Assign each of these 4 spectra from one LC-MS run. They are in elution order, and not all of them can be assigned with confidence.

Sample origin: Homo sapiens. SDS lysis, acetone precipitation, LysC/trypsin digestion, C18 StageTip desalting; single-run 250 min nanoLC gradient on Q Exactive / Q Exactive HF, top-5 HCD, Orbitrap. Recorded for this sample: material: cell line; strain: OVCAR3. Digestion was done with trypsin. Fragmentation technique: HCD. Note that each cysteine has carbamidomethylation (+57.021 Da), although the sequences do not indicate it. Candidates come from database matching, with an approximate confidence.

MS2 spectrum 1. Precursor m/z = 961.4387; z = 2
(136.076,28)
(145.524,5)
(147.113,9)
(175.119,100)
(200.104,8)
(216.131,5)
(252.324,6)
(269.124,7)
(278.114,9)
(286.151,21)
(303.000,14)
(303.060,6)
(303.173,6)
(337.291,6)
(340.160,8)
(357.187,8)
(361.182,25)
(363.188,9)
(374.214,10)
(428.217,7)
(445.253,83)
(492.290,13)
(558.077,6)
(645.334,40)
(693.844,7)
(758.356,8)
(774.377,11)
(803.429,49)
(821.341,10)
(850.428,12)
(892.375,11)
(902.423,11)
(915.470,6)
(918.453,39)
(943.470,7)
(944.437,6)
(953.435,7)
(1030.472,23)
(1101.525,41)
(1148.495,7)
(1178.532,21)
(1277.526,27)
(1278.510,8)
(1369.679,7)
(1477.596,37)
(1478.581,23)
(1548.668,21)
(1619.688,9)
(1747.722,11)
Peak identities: 175.119 [y1], 303.173 [y2], 374.214 [y3], 445.253 [y4], 645.334 [y6], 774.377 [y7], 902.423 [y8], 1030.472 [y9], 1101.525 [y10], 693.844 [y12++], 758.356 [y13++], 278.114 [b2], 821.341 [b6], 892.375 [b7], 1148.495 [b9], 1277.526 [b10], 1477.596 [b12], 1548.668 [b13], 1619.688 [b14], 1747.722 [b15], 286.151 [y2-NH3], 357.187 [y3-NH3], 428.217 [y4-NH3], 200.104 [AQ internal], 136.076 [imm. Y]
Proposed sequence: YNEEERAQQEAEAAQR (prob. 99%)
PTMs: none

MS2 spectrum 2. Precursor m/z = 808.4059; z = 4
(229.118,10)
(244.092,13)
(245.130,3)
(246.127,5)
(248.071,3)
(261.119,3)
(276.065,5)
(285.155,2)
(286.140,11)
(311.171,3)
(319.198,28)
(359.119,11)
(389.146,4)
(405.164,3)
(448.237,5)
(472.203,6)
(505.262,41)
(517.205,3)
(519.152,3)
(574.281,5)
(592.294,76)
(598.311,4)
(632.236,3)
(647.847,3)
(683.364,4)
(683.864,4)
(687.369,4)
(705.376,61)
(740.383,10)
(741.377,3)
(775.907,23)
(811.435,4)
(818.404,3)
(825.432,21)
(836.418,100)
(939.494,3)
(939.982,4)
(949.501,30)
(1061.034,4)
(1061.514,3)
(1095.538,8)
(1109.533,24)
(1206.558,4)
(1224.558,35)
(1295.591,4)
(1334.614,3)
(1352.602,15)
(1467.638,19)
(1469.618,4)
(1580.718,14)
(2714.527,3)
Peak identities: 319.198 [y3], 448.237 [y4], 505.262 [y5], 592.294 [y6], 705.376 [y7], 836.418 [y8], 949.501 [y9], 1109.533 [y10], 1224.558 [y11], 1295.591 [y12], 1352.602 [y13], 1467.638 [y14], 1580.718 [y15], 598.311 [b11++], 647.847 [b12++], 683.364 [b13++], 740.383 [b14++], 775.907 [b15++], 825.432 [b16++], 939.494 [b18++], 1061.034 [b21++], 574.281 [y6-H2O], 687.369 [y7-H2O], 818.404 [y8-H2O], 1206.558 [y11-H2O], 1334.614 [y13-H2O], 229.118 [LD internal], 244.092 [DGA internal], 245.130 [IM internal], 248.071 [DC-CO internal], 276.065 [DC internal], 285.155 [VAN internal], 286.140 [DVA internal], 359.119 [DGAD internal], 389.146 [DCI internal], 405.164 [CIM internal], 683.864 [b13++ 13C]
Proposed sequence: KPRPTRAEGSDVANAVLDGADCIMLSGETAK isolated at M+1 (prob. 90%)
PTMs: only the fixed ones

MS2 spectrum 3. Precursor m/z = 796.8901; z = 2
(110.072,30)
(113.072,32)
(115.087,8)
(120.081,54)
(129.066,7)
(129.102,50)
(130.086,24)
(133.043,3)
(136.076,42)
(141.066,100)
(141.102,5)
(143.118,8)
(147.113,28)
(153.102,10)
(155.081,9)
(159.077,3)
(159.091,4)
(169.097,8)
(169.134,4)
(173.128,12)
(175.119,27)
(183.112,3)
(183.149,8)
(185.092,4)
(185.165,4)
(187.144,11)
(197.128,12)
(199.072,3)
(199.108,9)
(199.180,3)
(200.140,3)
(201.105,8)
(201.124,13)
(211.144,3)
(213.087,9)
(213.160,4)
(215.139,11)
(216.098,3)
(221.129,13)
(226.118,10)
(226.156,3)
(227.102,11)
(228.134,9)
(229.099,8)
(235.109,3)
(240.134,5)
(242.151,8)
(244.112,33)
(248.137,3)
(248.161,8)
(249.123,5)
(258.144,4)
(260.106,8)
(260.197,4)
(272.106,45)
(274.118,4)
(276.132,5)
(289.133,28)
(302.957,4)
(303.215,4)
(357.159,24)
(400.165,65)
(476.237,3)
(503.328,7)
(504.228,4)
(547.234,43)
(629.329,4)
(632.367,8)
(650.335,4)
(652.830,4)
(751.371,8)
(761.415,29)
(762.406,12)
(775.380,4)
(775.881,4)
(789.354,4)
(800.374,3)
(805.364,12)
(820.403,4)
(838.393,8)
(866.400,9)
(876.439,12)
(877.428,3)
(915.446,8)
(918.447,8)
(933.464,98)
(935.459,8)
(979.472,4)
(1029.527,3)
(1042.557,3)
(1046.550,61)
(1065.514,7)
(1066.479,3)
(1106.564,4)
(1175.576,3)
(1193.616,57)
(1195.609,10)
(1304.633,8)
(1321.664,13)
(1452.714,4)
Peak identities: 147.113 [y1], 303.215 [y2], 503.328 [y4], 632.367 [y5], 761.415 [y6], 876.439 [y7], 933.464 [y8], 1046.550 [y9], 1193.616 [y10], 1321.664 [y11], 1452.714 [y12], 141.066 [b1], 272.106 [b2], 400.165 [b3], 547.234 [b4], 129.102 [y1-H2O], 130.086 [y1-NH3], 915.446 [y8-H2O], 1029.527 [y9-NH3], 652.830 [y11-NH3++], 113.072 [a1], 244.112 [a2], 173.128 [TV-CO internal], 183.112 [TV-H2O internal], 201.124 [TV internal], 260.106 [MQ internal], 276.132 [QF internal], 120.081 [imm. F]
Proposed sequence: (carb)-PMQFLGDEETVRK (prob. 99%)
PTMs: carbamylation on the N-terminus

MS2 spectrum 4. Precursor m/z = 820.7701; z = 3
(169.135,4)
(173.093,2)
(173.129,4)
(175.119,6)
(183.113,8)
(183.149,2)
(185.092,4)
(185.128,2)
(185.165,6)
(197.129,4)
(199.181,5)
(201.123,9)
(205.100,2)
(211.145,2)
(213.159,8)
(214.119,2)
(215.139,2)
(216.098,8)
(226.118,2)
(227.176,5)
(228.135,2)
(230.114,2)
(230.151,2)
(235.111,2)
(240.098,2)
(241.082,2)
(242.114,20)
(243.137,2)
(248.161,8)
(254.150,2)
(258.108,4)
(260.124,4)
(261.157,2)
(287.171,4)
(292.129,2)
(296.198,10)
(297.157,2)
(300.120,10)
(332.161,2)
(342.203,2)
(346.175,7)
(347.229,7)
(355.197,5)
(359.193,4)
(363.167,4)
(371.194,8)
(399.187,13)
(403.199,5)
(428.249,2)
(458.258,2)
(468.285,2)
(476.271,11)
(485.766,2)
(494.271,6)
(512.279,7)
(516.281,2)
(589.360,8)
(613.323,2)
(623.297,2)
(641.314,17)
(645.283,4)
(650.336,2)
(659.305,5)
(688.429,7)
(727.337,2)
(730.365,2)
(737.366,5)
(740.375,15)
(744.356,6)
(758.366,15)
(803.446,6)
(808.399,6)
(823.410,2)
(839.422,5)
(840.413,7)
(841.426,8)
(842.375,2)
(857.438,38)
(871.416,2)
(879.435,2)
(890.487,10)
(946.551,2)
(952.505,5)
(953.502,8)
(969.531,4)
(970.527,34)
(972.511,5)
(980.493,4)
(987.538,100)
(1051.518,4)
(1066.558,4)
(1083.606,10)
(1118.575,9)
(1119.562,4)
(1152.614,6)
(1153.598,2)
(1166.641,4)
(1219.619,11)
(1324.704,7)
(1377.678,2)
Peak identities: 248.161 [y2], 347.229 [y3], 476.271 [y4], 589.360 [y5], 688.429 [y6], 803.446 [y7], 890.487 [y8], 987.538 [y9], 494.271 [y9++], 1118.575 [y10], 1219.619 [y11], 1377.678 [y13], 228.135 [b2], 659.305 [b6], 758.366 [b7], 857.438 [b8], 970.527 [b9], 1083.606 [b10], 230.151 [y2-H2O], 458.258 [y4-H2O], 969.531 [y9-H2O], 485.766 [y9-NH3++], 737.366 [y14-NH3++], 297.157 [b3-H2O], 839.422 [b8-H2O], 840.413 [b8-NH3], 952.505 [b9-H2O], 953.502 [b9-NH3], 1066.558 [b10-NH3], 1152.614 [b11-H2O], 1153.598 [b11-NH3], 1324.704 [b13-H2O], 287.171 [a3], 173.093 [AT internal], 173.129 [LS-CO internal], 183.113 [LS-H2O internal], 185.092 [PS internal], 185.165 [VL-CO internal], 199.181 [LL-CO internal], 201.123 [LS internal], 213.159 [VL internal], 227.176 [LL internal], 230.114 [TQ internal], 242.114 [SAT-H2O internal], 260.124 [SAT internal], 300.120 [PSD internal], 342.203 [VLE internal], 399.187 [PSDV internal], 428.249 [TQVV internal], 641.314 [PSDVLE internal]
Proposed sequence: LNSN(deam)TQVVLLSATMPSDVLEVTK (prob. 55%) / LNSNTQ(deam)VVLLSATMPSDVLEVTK (prob. 40%)
The doubt is over which residue is modified.